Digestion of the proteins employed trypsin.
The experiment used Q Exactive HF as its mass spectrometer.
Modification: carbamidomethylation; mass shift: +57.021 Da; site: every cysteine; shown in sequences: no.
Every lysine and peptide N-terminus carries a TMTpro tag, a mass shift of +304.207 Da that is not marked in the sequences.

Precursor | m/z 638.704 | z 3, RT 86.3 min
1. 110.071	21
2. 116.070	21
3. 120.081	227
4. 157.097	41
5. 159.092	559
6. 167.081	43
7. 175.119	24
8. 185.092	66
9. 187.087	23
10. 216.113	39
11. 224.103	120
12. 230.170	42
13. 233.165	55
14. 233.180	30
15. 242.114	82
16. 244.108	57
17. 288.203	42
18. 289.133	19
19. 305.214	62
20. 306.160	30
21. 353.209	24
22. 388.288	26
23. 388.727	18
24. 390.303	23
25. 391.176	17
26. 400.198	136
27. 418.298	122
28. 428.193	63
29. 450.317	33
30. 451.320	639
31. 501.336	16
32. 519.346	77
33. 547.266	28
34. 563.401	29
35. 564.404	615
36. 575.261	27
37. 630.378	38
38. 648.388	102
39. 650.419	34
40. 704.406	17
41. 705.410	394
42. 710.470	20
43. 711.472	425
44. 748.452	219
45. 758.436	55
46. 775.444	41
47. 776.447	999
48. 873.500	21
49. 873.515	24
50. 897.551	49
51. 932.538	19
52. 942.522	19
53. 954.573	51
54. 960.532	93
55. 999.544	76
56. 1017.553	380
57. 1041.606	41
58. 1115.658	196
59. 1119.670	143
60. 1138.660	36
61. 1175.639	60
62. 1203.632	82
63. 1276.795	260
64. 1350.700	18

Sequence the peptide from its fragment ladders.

From precursor m/z 638.704 and charge 3+, the neutral mass comes to 1913.090 Da.

y series, read from the C-terminus, beginning at water plus a proton (19.018):
y1 451.320: +432.302 = K(+304.21)
y2 564.404: +113.084 = L/I
y3 711.472: +147.068 = F
y4 897.551: +186.079 = W
y5 954.573: +57.022 = G
y6 1041.606: +87.033 = S
y7 1138.660: +97.054 = P
From the last y ion up to MH+: 775.44 = residues not identified by this step

Starting from a proton (1.007), the b series reads from the N-terminus:
b1 418.298: +417.291 = L/I with the terminal +304.21
b2 519.346: +101.048 = T
b3 648.388: +129.042 = E
b4 705.410: +57.022 = G
b5 776.447: +71.037 = A
b6 873.500: +97.053 = P
b7 960.532: +87.032 = S
b8 1017.553: +57.021 = G
b9 1203.632: +186.079 = W
b10 1350.700: +147.068 = F
The gap from the last b ion to the whole peptide (MH+, less water) is 545.39, which corresponds to a gap (could be K(+304.21) + L/I, in either order)

LTEGAPSGWFLK, calculated mass 1913.091 Da, is the peptide that was matched. The steps do not tell L from I, so the letters chosen there are not shown by the ladders.

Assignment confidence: secure, 99%
Labelled peaks: 120.081 (imm. F); 157.097 (internal PS-CO); 159.092 (imm. W); 167.081 (internal PS-H2O); 185.092 (internal PS); 216.113 (internal GW-CO); 224.103 (internal PSG-H2O); 242.114 (internal PSG); 244.108 (internal GW); 305.214 (tag ion); 390.303 (a1); 391.176 (internal GWF); 418.298 (b1); 428.193 (internal PSGW); 451.320 (y1); 501.336 (b2-H2O); 519.346 (b2); 564.404 (y2); 575.261 (internal PSGWF); 630.378 (b3-H2O); 648.388 (b3); 705.410 (b4); 711.472 (y3); 748.452 (a5); 758.436 (b5-H2O); 776.447 (b5); 873.500 (b6); 897.551 (y4); 932.538 (a7); 942.522 (b7-H2O); 954.573 (y5); 960.532 (b7); 999.544 (b8-H2O); 1017.553 (b8); 1041.606 (y6); 1138.660 (y7); 1175.639 (a9); 1203.632 (b9); 1350.700 (b10)